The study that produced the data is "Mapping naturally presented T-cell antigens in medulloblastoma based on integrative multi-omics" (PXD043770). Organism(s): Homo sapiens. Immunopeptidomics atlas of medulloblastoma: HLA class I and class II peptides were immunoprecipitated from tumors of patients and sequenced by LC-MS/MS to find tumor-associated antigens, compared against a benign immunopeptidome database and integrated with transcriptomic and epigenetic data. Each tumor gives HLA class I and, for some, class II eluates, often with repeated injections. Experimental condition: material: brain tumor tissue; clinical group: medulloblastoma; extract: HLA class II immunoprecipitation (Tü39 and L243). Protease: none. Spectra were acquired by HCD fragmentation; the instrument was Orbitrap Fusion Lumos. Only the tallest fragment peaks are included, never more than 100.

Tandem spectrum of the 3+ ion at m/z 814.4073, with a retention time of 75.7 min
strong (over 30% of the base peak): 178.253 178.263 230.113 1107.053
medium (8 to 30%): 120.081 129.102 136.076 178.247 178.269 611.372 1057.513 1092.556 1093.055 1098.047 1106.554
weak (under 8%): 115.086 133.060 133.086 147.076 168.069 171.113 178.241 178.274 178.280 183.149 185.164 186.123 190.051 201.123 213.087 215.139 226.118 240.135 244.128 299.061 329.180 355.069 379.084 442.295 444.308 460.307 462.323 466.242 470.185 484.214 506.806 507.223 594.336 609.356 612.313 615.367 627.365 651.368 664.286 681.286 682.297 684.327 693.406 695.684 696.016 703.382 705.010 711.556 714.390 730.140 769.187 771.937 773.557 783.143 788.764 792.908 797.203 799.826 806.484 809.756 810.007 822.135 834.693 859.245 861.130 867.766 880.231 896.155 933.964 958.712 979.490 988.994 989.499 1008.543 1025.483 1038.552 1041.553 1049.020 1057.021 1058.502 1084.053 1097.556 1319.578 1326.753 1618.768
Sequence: RPDDSLEPFFDSLVKQTHVPN
Estimated probability: 90%
Also possible: -
Mods: none
Molecular formula: C109H165N29O35
Matched intensity: 28%
Bond coverage: 8 of 20
Protein match: Beta-secretase 1 (BACE1, P56817)
Residues: 189-209
Species: Homo sapiens
Ions assigned: y1 133.060; y2 230.113; y3 329.180; y4 466.242; y17 2+ 979.490; b4 484.214; b6 684.327; b11 1319.578; b14 1618.768; b18 2+ 1057.021; b19 2+ 1106.554; y2-NH3 213.087; b19-H2O 2+ 1097.556; b19-NH3 2+ 1098.047; int(PFFD) 507.223; F immonium 120.081; b19 2+ iso1 1107.053